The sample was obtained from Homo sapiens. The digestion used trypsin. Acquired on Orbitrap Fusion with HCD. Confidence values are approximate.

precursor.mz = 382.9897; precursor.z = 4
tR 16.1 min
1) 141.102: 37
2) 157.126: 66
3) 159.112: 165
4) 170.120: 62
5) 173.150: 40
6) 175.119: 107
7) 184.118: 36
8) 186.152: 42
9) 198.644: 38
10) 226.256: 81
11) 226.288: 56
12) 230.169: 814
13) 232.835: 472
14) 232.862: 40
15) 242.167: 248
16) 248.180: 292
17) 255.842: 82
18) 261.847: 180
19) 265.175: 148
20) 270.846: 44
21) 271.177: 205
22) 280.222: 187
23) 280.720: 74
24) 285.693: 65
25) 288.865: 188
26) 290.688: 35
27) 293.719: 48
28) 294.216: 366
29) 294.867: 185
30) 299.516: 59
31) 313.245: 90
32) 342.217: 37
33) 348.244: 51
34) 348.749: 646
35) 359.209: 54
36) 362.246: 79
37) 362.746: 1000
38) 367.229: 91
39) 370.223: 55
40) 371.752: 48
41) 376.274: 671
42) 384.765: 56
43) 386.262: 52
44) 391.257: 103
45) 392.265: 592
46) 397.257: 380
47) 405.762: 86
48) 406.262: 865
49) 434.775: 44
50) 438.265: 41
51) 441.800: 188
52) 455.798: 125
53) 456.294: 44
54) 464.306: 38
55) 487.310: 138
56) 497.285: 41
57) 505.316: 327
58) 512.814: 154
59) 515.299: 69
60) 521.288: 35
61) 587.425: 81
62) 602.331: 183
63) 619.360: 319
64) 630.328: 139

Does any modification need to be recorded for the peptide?
Yes, the peptide has a TMT 6/10/11-plex tag on the N-terminus, a TMT 6/10/11-plex tag on K1 and a TMT 6/10/11-plex tag on K7.

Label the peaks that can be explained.
y1 +K(+229.16) at 376.274, y2 +E at 505.316, y3 +N at 619.360, b1 +(+229.16)-K(+229.16) at 587.425, b1++ at 294.216, b2++ +H at 362.746, b2+++ at 242.167, b3++ +S at 406.262, b3+++ at 271.177, b4++ +V at 455.798, b5++ +N at 512.814, b5+++ at 342.217, y2-H2O at 487.310, y3-NH3 at 602.331, b3-H2O++ at 397.257, intact tag at 230.169

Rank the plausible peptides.
1. (+229.16)-K(+229.16)HSVNEK(+229.16) (confidence 0.99)